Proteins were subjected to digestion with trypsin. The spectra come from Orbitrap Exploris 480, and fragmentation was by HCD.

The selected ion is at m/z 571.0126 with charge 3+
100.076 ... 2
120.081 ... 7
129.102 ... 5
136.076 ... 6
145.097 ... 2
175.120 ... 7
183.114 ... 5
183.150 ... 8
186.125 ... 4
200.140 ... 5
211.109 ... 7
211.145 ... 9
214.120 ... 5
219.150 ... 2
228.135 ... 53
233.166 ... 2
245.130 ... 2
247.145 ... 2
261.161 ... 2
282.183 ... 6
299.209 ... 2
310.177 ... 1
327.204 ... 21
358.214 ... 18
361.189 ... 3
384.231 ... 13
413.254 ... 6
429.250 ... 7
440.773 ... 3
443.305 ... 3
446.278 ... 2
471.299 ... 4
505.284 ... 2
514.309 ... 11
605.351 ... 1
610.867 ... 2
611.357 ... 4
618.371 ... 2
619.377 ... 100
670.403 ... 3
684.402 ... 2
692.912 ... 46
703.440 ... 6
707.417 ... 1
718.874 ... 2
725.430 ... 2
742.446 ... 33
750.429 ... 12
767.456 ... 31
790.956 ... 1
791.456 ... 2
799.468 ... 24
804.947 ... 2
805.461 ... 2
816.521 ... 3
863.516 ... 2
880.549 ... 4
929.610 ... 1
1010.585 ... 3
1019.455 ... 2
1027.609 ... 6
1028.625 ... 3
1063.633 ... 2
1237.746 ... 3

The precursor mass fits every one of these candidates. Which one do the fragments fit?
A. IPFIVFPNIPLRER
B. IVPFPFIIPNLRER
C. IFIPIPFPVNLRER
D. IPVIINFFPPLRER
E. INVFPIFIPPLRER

Best fit: E

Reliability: confident
Matched peaks:
ion	m/z
y10^2+	619.38
b2	228.14
y11^2+	692.91
y12^2+	742.45
y6	767.46
y13^2+	799.47
b3	327.20
internal FPI	358.21
y6^2+	384.23
y6-NH3	750.43
y8^2+	514.31
internal PI	211.15
internal PI-CO	183.15
immonium F	120.08
b2-NH3	211.11
y1	175.12
y8	1027.61
internal NV	214.12
a2	200.14
internal NV-CO	186.13
y7	880.55
internal PIFI	471.30
internal NVF	361.19
y5	670.40
y10	1237.75
y7^2+	440.77
y8-NH3	1010.59
internal FPIF	505.28
internal FP	245.13
internal VF-CO	219.15
internal IF	261.16
y13-NH3^2+ iso1	791.46
internal VF	247.15
a3	299.21
y7-NH3	863.52
y10-NH3^2+	610.87
internal IF-CO	233.17
b3-NH3	310.18
y13-NH3^2+	790.96